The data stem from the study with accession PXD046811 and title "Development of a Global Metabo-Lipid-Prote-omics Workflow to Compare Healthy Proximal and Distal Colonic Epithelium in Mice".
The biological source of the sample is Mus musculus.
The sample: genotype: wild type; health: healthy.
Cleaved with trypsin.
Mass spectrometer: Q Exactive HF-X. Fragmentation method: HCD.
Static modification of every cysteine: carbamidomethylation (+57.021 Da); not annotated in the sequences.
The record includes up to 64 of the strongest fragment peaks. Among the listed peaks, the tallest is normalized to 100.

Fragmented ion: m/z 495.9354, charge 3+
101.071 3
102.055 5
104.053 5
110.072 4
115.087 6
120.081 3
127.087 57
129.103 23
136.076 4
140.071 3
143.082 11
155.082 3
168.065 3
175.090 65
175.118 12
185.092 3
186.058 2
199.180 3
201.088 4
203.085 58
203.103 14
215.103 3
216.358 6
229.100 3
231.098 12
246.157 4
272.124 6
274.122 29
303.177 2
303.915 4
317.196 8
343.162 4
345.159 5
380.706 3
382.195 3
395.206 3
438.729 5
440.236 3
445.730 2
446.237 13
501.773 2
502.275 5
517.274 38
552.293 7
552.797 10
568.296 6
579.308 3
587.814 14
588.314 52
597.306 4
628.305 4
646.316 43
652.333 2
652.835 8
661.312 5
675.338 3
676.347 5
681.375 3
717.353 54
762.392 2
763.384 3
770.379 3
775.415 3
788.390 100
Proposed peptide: FKQSSNLIQHQR
Estimated probability: 0.90
Mass error: -0.3 ppm; Share of listed intensity explained: 19%; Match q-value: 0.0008; Neutral mass: 1484.784 Da; Residues the ladder does not order: F1-L7
What each peak is: 788.390 [b7-NH3], 446.237 [y7-NH3++], 175.118 [y1], 568.296 [y4], 597.306 [y10-NH3++], 110.072 [H immonium], 440.236 [y3], 120.081 [F immonium], 101.071 [Q immonium], 681.375 [y5], 303.177 [y2]
Another precursor seems to contribute: AMAAEAEAAR (2+), giving 203.085 [b2], 246.157 [y2], 274.122 [b3], 345.159 [b4], 517.274 [y5], 646.316 [y6], 717.353 [y7]